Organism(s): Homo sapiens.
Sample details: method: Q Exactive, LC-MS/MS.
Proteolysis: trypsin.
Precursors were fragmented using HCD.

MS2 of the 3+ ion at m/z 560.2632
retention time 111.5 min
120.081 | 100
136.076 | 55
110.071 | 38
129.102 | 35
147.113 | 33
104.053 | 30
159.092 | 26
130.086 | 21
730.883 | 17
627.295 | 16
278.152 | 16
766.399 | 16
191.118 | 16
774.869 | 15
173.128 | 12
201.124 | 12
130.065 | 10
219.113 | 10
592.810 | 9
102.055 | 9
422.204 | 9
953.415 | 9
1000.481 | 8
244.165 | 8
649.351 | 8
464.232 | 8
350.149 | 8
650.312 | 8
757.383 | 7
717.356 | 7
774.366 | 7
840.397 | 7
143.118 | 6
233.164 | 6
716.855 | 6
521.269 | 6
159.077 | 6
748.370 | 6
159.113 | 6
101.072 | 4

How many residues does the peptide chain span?
Residues: 13.

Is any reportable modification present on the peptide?
Modifications to report: none.

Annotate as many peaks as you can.
imm(M) (104.053) | imm(F) (120.081) | y1-H2O (129.102) | y1-NH3 (130.086) | imm(Y) (136.076) | y1 (147.113) | imm(W) (159.092) | y2 (278.152) | internal YW (350.149) | y3 (464.232) | y4 (627.295) | y11^2 (716.855) | y11^2 M+1 (717.356) | y12^2 (774.366) | b8 (953.415)

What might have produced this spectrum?
MDSRTFTNVYWMK
P(correct): 99%

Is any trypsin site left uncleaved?
1 left uncut: after R4.

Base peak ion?
What appears at m/z 120.081 is imm(F), namely the immonium ion of phenylalanine.